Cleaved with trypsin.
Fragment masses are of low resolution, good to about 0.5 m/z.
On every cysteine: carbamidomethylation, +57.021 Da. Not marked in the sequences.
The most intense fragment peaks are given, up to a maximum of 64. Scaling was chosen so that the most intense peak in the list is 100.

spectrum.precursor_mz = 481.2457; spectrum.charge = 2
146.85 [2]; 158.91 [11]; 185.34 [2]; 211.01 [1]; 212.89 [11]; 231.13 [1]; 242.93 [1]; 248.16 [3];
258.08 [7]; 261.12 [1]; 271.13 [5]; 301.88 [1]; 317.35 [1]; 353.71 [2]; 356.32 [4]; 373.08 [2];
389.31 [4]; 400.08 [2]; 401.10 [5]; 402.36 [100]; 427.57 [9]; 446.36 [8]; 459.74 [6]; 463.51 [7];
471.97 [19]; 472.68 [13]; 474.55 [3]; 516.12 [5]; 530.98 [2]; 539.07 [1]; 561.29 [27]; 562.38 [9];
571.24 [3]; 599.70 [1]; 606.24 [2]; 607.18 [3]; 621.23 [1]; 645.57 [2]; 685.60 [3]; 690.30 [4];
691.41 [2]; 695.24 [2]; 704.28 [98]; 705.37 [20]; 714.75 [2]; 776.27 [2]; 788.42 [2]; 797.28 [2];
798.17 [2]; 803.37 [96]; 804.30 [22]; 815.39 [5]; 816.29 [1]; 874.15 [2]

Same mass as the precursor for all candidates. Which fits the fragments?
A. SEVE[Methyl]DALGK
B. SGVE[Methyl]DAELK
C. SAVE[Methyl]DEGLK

C; SAVE[Methyl]DEGLK. The b and y ions that match come to 6 for A, 5 for B and 14 for C.

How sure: 90%
Labelled peaks:
| m/z | ion |
|---|---|
| 446.36 | y(4) |
| 561.29 | y(5) |
| 704.28 | y(6) |
| 803.37 | y(7) |
| 402.36 | y(7)++ |
| 158.91 | b(2) |
| 258.08 | b(3) |
| 401.10 | b(4) |
| 516.12 | b(5) |
| 815.39 | b(8) |
| 797.28 | b(8)-H2O |
| 471.97 | prec-H2O++ |
| 562.38 | y(5) isotope |
| 705.37 | y(6) isotope |
| 804.30 | y(7) isotope |
| 816.29 | b(8) isotope |